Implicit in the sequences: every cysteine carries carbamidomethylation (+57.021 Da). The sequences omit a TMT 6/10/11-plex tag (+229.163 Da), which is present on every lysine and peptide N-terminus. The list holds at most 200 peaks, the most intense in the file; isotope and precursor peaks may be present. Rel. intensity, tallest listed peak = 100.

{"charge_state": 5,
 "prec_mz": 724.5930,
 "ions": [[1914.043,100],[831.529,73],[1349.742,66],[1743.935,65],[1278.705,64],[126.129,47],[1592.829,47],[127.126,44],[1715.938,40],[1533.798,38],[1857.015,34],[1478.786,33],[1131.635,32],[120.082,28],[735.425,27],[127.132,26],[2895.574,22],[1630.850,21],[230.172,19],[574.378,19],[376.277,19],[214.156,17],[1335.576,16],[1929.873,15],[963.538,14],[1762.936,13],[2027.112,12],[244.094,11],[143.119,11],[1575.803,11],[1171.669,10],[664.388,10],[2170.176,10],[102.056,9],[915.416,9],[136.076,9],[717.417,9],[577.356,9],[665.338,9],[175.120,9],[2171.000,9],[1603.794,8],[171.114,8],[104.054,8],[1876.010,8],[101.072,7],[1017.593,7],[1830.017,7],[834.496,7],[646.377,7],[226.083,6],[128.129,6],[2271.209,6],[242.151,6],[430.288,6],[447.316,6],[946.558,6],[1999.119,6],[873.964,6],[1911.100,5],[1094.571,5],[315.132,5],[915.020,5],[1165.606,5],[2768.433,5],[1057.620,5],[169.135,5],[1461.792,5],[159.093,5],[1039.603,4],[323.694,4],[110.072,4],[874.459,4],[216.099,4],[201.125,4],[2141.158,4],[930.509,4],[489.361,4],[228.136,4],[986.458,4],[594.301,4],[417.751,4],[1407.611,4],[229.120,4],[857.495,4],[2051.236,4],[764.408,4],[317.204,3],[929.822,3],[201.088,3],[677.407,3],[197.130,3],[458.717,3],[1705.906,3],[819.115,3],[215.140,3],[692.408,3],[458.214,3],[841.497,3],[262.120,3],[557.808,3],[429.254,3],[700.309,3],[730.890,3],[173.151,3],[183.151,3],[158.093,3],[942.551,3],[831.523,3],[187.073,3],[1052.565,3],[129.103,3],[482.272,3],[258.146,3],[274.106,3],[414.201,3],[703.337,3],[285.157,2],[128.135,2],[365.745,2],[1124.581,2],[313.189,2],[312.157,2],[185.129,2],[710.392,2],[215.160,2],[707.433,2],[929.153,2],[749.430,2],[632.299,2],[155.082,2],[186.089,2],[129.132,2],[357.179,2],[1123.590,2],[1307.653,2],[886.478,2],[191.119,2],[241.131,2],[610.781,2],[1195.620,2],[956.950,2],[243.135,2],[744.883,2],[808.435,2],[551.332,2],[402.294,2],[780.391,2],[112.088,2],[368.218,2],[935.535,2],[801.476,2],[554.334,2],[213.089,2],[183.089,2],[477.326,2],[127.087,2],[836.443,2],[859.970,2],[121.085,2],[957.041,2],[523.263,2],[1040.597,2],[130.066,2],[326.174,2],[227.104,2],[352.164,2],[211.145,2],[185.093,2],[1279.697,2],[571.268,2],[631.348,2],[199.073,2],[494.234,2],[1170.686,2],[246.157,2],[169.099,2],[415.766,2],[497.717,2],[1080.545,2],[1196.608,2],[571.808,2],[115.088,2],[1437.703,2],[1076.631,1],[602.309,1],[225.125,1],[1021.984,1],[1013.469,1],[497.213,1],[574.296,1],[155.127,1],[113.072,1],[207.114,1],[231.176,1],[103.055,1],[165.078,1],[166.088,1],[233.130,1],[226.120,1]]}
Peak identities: y1 +K 376.277 | y2 +T 477.326 | y3 +P 574.378 | y4++ +R 365.745 | y5 +T 831.529 | y6 +D 946.558 | y7 +A 1017.593 | y8 +N 1131.635 | y9 +F 1278.705 | y10 +A 1349.742 | y11 +E 1478.786 | y12 +N 1592.829 | y13 +L 1705.906 | y14 +G 1762.936 | y15 +L 1876.010 | y23+++ 929.153 | b1 +S 317.204 | b2 +L 430.288 | b3 +F 577.356 | b4 +S 664.388 | b5 +A 735.425 | b6 +V 834.496 | b7 +E 963.538 | b8 +M 1094.571 | b9 +A 1165.606 | b12 +PRD 1533.798 | b13 +P 1630.850 | b14 +I 1743.935 | b15 +L 1857.015 | b16 +G 1914.043 | b17 +L 2027.112 | b18 +N 2141.158 | y8-NH3++ 557.808 | y9-NH3++ 631.348 | y11-H2O++ 730.890 | y12-NH3 1575.803 | y23-NH3 2768.433 | b4-H2O 646.377 | b5-H2O 717.417 | a2 402.294 | a5 707.433 | a14 1715.938 | a17 1999.119 | internal AV-CO 143.119 | internal NA-CO 158.093 | internal AP 169.099 | internal AV 171.114 | internal PI-CO 183.151 | internal DP-CO 185.093 | internal NA 186.089 | internal AD 187.073 | internal EA 201.088 | internal VE-CO 201.125 | internal PI 211.145 | internal DP 213.089 | internal NE-CO 216.099 | internal NE-H2O 226.083 | internal LN 228.136 | internal VE 229.120 | internal NE 244.094 | internal SAV 258.146 | internal FN 262.120 | internal GLN 285.157 | internal NEA 315.132 | internal DPI 326.174 | internal LNE 357.179 | internal GLNE 414.201 | internal RDPI 482.272 | internal PRDPIL 692.408 | imm. E 102.056 | imm. M 104.054 | imm. R-NH3 112.088 | imm. F 120.082 | intact tag 230.172 | reporter ion 126.129 | reporter ion 127.126 | reporter ion 127.132 | reporter ion 128.129 | reporter ion 128.135 | reporter ion 129.132 | imm. F iso1 121.085 | intact tag iso1 231.176
Call: SLFSAVEMAPRDPILGLNEAFNADTRPTK, firm, 99%
Modified residues: only the fixed ones | Monoisotopic mass: 3617.9281 Da | Explained intensity: 73% | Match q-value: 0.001 | Species: Cupriavidus necator | Precursor neutral mass: 3617.929 Da | Order taken from the database: P10-D12

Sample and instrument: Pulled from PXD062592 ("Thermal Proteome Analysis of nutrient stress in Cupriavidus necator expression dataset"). Species: Cupriavidus necator H16. Sample conditions: strain: H16; material: cells. Cleavage enzyme: trypsin. Acquisition instrument: Q Exactive. Processing: isotope clusters collapsed and converted to charge 1; other peaks left as measured.